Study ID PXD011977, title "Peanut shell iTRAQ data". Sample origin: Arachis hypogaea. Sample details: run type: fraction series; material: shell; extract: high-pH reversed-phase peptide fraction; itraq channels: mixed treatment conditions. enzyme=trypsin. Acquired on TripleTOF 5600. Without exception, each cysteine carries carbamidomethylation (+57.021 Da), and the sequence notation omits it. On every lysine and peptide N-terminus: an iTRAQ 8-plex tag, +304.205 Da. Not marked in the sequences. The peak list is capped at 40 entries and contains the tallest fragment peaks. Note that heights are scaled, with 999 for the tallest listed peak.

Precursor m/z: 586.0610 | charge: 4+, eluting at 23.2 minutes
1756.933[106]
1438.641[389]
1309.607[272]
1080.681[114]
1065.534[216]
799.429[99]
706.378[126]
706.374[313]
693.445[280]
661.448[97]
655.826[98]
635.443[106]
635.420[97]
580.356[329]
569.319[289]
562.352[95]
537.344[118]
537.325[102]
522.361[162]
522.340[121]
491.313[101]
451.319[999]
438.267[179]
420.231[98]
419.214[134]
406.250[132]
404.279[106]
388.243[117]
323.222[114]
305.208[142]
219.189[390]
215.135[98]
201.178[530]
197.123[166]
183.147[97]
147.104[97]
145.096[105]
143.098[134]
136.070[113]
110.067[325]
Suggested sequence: TYHMIDEDEPILEK
Confidence: 95%
Next best: TYHMIEDDEPILEK (5%)
The evidence is split between these peptides.
Mods: only the fixed ones; Calculated monoisotopic mass: 2340.2133 Da; Bond coverage: 9 of 13; Residues the ladder does not order: T1-Y2, I5-D6, E7-D8, P10-I11
Assignments (first sequence):
1756.933[106] <?>
1438.641[389] <b9>
1309.607[272] <b8>
1080.681[114] <?>
1065.534[216] <b6>
799.429[99] <?>
706.378[126] <b3>
706.374[313] <?>
693.445[280] <y3>
661.448[97] <?>
655.826[98] <?>
635.443[106] <?>
635.420[97] <?>
580.356[329] <y2>
569.319[289] <b2>
562.352[95] <y2-H2O>
537.344[118] <?>
537.325[102] <?>
522.361[162] <?>
522.340[121] <?>
491.313[101] <?>
451.319[999] <y1>
438.267[179] <?>
420.231[98] <?>
419.214[134] <b4 2+>
406.250[132] <?>
404.279[106] <?>
388.243[117] <?>
323.222[114] <?>
305.208[142] <?>
219.189[390] <?>
215.135[98] <?>
201.178[530] <?>
197.123[166] <?>
183.147[97] <?>
147.104[97] <?>
145.096[105] <?>
143.098[134] <?>
136.070[113] <?>
110.067[325] <?>